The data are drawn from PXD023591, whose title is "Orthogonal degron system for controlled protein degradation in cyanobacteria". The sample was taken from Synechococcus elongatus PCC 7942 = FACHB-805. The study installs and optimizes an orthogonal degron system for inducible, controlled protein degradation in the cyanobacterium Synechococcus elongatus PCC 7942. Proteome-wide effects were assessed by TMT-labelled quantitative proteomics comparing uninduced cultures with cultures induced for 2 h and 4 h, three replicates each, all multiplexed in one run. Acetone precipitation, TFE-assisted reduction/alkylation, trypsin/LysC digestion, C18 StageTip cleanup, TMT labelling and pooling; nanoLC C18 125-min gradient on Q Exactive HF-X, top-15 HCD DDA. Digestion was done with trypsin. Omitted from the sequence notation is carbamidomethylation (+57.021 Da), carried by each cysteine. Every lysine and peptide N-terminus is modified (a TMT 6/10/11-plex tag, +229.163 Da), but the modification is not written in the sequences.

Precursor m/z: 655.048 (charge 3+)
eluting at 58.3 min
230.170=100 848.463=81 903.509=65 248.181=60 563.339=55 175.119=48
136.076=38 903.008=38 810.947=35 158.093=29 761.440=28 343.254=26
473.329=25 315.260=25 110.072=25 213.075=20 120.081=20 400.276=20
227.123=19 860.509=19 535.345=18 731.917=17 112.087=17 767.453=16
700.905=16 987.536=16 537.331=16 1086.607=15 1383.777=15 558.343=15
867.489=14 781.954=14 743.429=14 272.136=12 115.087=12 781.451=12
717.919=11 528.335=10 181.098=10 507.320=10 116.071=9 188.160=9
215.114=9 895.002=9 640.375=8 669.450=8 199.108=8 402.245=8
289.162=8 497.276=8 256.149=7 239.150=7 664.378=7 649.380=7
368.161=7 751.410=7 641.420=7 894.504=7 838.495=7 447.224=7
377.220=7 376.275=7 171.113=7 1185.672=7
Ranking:
1. IGYPTVVRPSYVLGGR	0.99
Calculated monoisotopic mass: 1962.1254 Da
Share of listed intensity explained: 62%
Bonds covered: 12 of 15
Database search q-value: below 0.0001
From protein: Carbamoyl phosphate synthase large chain (carB, Q31QC6)
Protein positions: 730-745
Organism: Synechococcus elongatus
Observed mass: 1962.122 Da
Interpreted peaks:
  175.12 y1
  289.16 y3
  402.25 y4
  664.38 y6
  751.41 y7
  848.46 y8
  700.91 y13(2+)
  810.95 y15(2+)
  343.25 b1
  400.28 b2
  563.34 b3
  761.44 b5
  860.51 b6
  558.34 b8(2+)
  731.92 b11(2+)
  781.45 b12(2+)
  158.09 y1-17
  215.11 y2-17
  272.14 y3-17
  987.54 y9-17
  1086.61 y10-17
  1185.67 y11-17
  1383.78 y13-17
  743.43 b5-18
  315.26 a1
  535.35 a3
  649.38 precursor-17(3+)
  171.11 int(LG)
  181.10 int(PT-18)
  199.11 int(PT)
  447.22 int(PSYV)
  112.09 imm. R-17
  136.08 imm. Y
  230.17 intact tag
  781.95 b12(2+) iso1